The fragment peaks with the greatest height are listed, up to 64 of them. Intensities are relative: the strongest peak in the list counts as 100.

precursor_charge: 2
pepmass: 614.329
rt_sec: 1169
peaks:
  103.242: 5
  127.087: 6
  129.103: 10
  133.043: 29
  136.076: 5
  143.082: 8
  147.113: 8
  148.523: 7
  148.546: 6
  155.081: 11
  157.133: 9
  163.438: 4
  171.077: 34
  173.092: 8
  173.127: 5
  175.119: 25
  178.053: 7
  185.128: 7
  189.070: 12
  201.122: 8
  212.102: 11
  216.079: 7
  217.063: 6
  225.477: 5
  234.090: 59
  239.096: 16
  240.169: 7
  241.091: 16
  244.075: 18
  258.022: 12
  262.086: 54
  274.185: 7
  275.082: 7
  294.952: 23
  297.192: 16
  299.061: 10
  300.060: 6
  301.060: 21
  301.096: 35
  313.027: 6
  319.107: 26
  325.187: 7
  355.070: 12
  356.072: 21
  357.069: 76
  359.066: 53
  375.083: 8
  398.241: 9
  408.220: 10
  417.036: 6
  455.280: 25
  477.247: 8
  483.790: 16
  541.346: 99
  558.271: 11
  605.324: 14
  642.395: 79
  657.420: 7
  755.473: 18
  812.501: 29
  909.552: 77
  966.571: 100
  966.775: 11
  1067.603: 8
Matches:
* C[Carbamidomethyl]TGPGLTPGLVR [confident]
Modifications: carbamidomethylation on C1; Backbone bonds with an ion: 8 of 11; Observed mass: 1226.643 Da
Interpreted peaks:
127.087: internal-GP-CO
133.043: a1
155.081: internal-GP
175.119: y1
212.102: internal-GPG
234.090: a2
244.075: b2-H2O
262.086: b2
274.185: y2
301.096: b3-H2O
319.107: b3
325.187: internal-GPGL
398.241: y8-NH3++
455.280: y9++
483.790: y10++
541.346: y5
605.324: parent-H2O++
642.395: y6
755.473: y7
812.501: y8
909.552: y9
966.571: y10

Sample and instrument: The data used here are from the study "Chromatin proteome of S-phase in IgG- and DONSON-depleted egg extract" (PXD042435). Organism of origin: Xenopus laevis. Experimental condition: material: egg extract replicating chromatin; fraction: band 03. Protease: trypsin. The experiment used Orbitrap Fusion Lumos as its mass spectrometer.